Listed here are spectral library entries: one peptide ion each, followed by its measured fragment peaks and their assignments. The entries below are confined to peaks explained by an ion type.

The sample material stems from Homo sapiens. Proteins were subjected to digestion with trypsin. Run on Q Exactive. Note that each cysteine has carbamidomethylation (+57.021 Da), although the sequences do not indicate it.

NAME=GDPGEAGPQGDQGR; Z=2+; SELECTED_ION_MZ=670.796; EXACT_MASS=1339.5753
[101.071,11.02] [Q immonium]
[102.055,8.51] [E immonium]
[112.087,6.50] [R-NH3 immonium]
[127.087,30.57] [internal-PG-CO]
[145.061,4.30] [a2]
[155.081,79.74] [internal-PG]
[158.092,7.22] [y1-NH3]
[175.119,18.85] [y1]
[187.071,10.76] [internal-GE]
[226.118,10.84] [internal-PQ]
[232.141,12.61] [y2]
[252.098,6.88] [b3-H2O]
[258.108,11.44] [internal-GEA]
[283.140,4.39] [internal-GPQ]
[284.124,96.58] [internal-PGE]
[309.119,4.36] [b4-H2O]
[327.130,7.48] [b4]
[355.161,28.83] [internal-PGEA]
[360.199,56.59] [y3]
[379.183,16.28] [y7++]
[412.182,7.56] [internal-PGEAG]
[456.171,7.93] [b5]
[527.208,12.68] [b6]
[532.247,24.65] [y5]
[584.232,7.49] [b7]
[584.772,23.11] [y12++]
[757.358,53.27] [y7]
[814.380,100.00] [y8]
[885.417,72.95] [y9]
[1014.456,14.50] [y10]
[1071.481,39.43] [y11]
Conf.: near certain, 99%

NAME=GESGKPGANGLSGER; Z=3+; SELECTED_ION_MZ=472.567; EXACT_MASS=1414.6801
[102.055,55.44] [E immonium]
[127.086,10.85] [internal-PG-CO]
[145.060,7.93] [internal-SG]
[155.081,17.16] [internal-PG]
[158.092,9.42] [y1-NH3]
[159.076,100.00] [a2]
[175.118,42.85] [y1]
[186.123,40.99] [internal-GK]
[187.071,41.11] [b2]
[226.118,9.98] [internal-PGA]
[273.155,3.30] [internal-SGK]
[274.103,6.29] [b3]
[340.160,6.13] [internal-PGAN]
[361.182,21.67] [y3]
[397.182,5.74] [internal-PGANG]
[431.189,3.47] [y4-NH3]
[448.214,69.56] [y4]
[479.238,14.14] [y10++]
[561.296,9.29] [y5]
[618.317,24.09] [y6]
[732.362,6.34] [y7]
[843.394,6.04] [y9-NH3]
[860.416,9.38] [y9]
[940.442,10.43] [y10-NH3]
[957.466,49.16] [y10]
Conf.: near certain, 99%